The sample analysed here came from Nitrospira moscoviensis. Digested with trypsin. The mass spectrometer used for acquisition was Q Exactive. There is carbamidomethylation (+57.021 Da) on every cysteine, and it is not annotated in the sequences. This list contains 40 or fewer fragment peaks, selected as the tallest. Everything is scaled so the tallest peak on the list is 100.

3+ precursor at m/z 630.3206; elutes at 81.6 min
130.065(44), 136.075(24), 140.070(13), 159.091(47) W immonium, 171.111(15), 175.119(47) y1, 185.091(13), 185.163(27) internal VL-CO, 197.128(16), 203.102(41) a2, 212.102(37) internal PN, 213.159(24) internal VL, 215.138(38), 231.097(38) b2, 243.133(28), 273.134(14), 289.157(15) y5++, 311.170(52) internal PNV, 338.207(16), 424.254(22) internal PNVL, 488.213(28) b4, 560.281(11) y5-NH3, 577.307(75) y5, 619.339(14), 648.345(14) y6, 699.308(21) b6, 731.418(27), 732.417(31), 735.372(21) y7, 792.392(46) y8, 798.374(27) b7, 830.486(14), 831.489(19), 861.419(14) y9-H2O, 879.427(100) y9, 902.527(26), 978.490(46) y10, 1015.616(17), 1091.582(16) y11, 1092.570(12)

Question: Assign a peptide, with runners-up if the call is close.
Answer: {"TEWAPNVLVSGSAPTFGR": "near certain"}

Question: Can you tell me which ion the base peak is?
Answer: m/z 879.427 is assigned as y9, that is, the last 9 residues (SGSAPTFGR), charge 1+.

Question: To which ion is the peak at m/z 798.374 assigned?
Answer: Peak at m/z 798.374, assigned b7: the first 7 residues (TEWAPNV), charge 1+.

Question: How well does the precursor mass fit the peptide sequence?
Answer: By calculation the m/z is 630.3232, which means an error of -4.2 ppm.